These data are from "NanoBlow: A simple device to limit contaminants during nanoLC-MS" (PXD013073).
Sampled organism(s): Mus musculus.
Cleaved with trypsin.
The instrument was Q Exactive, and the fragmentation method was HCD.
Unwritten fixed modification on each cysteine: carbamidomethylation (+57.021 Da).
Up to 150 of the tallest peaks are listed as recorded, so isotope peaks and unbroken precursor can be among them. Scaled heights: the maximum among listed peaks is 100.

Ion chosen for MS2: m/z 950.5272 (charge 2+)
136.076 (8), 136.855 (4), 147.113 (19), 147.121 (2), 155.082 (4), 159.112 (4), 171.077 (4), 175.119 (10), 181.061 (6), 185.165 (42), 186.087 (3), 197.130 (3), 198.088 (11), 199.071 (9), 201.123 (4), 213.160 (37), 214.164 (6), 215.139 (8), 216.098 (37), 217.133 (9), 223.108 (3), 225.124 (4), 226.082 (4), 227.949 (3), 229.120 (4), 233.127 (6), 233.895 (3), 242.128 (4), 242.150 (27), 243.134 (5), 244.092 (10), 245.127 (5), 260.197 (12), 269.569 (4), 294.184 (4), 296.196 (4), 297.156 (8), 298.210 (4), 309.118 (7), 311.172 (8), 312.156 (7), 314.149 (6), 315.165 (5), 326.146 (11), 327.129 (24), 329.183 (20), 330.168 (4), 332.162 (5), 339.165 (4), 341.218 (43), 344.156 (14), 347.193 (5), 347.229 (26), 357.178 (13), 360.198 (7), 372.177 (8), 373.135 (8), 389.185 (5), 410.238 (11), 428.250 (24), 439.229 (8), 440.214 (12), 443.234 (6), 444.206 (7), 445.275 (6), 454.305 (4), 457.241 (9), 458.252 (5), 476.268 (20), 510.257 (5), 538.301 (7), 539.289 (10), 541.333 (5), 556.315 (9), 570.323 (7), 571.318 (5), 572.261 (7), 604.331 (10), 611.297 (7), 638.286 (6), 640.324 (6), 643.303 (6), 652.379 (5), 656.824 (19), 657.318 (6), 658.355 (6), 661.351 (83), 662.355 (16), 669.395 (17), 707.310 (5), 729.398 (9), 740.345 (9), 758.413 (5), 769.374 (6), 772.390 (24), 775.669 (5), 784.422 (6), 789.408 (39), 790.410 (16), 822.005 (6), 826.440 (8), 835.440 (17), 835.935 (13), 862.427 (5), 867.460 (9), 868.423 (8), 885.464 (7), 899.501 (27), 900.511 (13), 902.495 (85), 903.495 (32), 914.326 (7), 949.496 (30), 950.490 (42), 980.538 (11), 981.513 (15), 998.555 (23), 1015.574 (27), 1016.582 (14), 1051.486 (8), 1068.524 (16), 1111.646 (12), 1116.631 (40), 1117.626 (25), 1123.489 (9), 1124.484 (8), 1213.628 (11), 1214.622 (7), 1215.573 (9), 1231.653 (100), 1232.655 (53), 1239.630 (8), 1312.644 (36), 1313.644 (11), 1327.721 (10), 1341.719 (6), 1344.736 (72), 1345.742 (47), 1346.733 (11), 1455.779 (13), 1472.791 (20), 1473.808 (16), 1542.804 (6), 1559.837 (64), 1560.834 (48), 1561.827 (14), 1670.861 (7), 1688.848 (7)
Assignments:
| m/z | ion |
|---|---|
| 147.113 | y1 |
| 185.165 | a2 |
| 186.087 | int. QG |
| 197.130 | int. TL-H2O |
| 198.088 | int. QS-H2O |
| 201.123 | int. SI |
| 213.160 | b2 |
| 214.164 | b2 13C |
| 215.139 | int. TL |
| 216.098 | int. QS |
| 229.120 | int. LD |
| 242.150 | int. LQ |
| 260.197 | y2 |
| 311.172 | int. LQS-H2O |
| 312.156 | int. LDT-H2O |
| 326.146 | int. QSQ-H2O |
| 329.183 | int. LQS |
| 330.168 | int. LDT |
| 341.218 | b3 |
| 344.156 | int. QSQ |
| 347.229 | y3 |
| 357.178 | int. QLD |
| 410.238 | b4-H2O |
| 428.250 | b4 |
| 443.234 | y8-NH3++ |
| 444.206 | int. SQLD |
| 457.241 | int. LQSQ |
| 476.268 | y4 |
| 538.301 | b5-H2O |
| 539.289 | b5-NH3 |
| 556.315 | b5 |
| 604.331 | y5 |
| 661.351 | y6 |
| 662.355 | y6 13C |
| 669.395 | b6 |
| 772.390 | y7-NH3 |
| 784.422 | b7 |
| 789.408 | y7 |
| 790.410 | y7 13C |
| 835.440 | y15-H2O++ |
| 835.935 | y15-H2O++ 13C |
| 867.460 | b8-H2O |
| 885.464 | b8 |
| 902.495 | y8 |
| 903.495 | y8 13C |
| 980.538 | b9-H2O |
| 981.513 | b9-NH3 |
| 998.555 | b9 |
| 1015.574 | y9 |
| 1016.582 | y9 13C |
| 1111.646 | b10 |
| 1116.631 | y10 |
| 1117.626 | y10 13C |
| 1213.628 | y11-H2O |
| 1214.622 | y11-H2O 13C |
| 1231.653 | y11 |
| 1232.655 | y11 13C |
| 1327.721 | y12-NH3 |
| 1344.736 | y12 |
| 1345.742 | y12 13C |
| 1455.779 | y13-NH3 |
| 1472.791 | y13 |
| 1542.804 | y14-NH3 |
| 1559.837 | y14 |
| 1560.834 | y14 13C |
| 1561.827 | y14 13C2 |
| 1670.861 | y15-NH3 |
Suggested sequence: VLQSQLDTLLQGQESIK (confident)
Modifications: none; Chemical formula: C82H142N22O29; Calculated mass: 1899.0313 Da; Precursor error: +4.5 ppm; Matched intensity: 69%; Cleavages seen: 15 of 16; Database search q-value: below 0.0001
Another precursor seems to contribute: NEEDATELVGLAQAVNAR, 2+, precursor 950.48. Ions: y1 175.119, b2 244.092, y3 360.198, b3 373.135, y7 729.398, y9 899.501